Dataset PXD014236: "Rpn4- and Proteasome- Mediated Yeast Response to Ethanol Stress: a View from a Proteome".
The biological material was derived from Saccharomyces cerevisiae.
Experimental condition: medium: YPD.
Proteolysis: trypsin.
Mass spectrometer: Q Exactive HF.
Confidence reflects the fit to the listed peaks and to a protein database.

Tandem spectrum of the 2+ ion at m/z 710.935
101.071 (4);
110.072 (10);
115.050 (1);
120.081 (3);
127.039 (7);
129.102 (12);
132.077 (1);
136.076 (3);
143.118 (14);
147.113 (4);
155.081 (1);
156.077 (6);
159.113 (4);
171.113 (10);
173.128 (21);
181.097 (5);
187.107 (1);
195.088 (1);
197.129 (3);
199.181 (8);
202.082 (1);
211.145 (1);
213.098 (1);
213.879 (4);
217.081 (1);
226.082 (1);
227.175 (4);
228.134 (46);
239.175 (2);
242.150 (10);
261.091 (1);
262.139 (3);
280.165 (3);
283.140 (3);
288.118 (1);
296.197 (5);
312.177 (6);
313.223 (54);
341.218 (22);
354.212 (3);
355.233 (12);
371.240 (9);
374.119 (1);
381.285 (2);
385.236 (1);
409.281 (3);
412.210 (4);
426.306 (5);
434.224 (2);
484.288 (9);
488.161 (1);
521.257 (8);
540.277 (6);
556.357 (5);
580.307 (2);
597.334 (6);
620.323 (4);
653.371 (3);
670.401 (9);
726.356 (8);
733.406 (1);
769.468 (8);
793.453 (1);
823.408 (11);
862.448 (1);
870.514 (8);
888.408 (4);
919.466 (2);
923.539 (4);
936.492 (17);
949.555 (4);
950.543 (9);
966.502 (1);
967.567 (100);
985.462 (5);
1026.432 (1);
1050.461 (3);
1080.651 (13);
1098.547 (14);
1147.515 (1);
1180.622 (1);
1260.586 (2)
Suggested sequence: LGGIIPTVNGKPVR (almost certain, 99%)
Modified residues: none
Theoretical neutral mass: 1419.8562 Da
Matched intensity: 58%
Cleavages seen: 9 of 13
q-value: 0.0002
Observed mass: 1419.855 Da
Peptide ends: one end was not made by the enzyme
What each peak is: 115.050: GG internal, 143.118: a2, 171.113: b2, 197.129: PV internal, 199.181: II-CO internal, 211.145: IP internal, 227.175: II internal, 228.134: b3, 313.223: a4, 341.218: b4, 354.212: y3-NH3, 371.240: y3, 385.236: y7^2+, 484.288: y9^2+, 556.357: y5, 597.334: PTVNGK internal, 653.371: y6-NH3, 670.401: y6, 769.468: y7, 870.514: y8, 949.555: y9-H2O, 950.543: y9-NH3, 967.567: y9, 1080.651: y10